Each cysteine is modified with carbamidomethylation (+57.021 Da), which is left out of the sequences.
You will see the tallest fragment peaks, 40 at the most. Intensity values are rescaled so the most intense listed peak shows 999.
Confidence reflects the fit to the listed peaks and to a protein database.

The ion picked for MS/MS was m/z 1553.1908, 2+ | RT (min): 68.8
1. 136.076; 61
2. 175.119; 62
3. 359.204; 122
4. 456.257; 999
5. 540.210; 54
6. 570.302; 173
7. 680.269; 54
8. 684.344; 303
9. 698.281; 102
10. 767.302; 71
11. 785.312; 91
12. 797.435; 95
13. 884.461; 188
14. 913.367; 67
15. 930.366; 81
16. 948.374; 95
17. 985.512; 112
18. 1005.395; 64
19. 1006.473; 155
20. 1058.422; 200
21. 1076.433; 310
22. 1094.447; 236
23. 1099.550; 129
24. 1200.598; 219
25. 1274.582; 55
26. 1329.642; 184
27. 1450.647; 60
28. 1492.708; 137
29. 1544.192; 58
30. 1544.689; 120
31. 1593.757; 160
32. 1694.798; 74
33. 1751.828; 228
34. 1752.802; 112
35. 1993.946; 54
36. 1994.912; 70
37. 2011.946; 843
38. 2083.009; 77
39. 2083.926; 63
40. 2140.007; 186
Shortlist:
- GSYSYGTSYGAPYGTTYETNTSINNPPSR (99%)
Mods: none; Chemical formula: C135H193N35O50; Calculated monoisotopic mass: 3104.3636 Da; Precursor mass error: +1.1 ppm; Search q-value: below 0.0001; Observed mass: 3104.367 Da; Order not shown by the fragments: G1-Y5, G6-Y9, G10-A11, P12-Y13, P27-S28
Fragment annotation:
* 175.119 = y1
* 359.204 = y3
* 456.257 = y4
* 570.302 = y5
* 684.344 = y6
* 797.435 = y7
* 884.461 = y8
* 985.512 = y9
* 1099.550 = y10
* 1200.598 = y11
* 1329.642 = y12
* 1492.708 = y13
* 1593.757 = y14
* 1694.798 = y15
* 1751.828 = y16
* 2011.946 = y18
* 1006.473 = y18^2
* 2140.007 = y20
* 1274.582 = y24^2
* 1094.447 = b11
* 1993.946 = y18-H2O
* 1994.912 = y18-NH3
* 540.210 = b5-H2O
* 698.281 = b7-H2O
* 785.312 = b8-H2O
* 948.374 = b9-H2O
* 1005.395 = b10-H2O
* 1076.433 = b11-H2O
* 1544.192 = prec-H2O^2
* 1544.689 = prec-NH3^2
* 136.076 = Y immonium

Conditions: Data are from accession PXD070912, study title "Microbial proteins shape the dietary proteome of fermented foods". Sample details: material: tempeh; extract: SDS lysate, S-Trap tryptic peptides. Digestion was done with trypsin. Spectra were recorded on Orbitrap Exploris 480 using HCD fragmentation.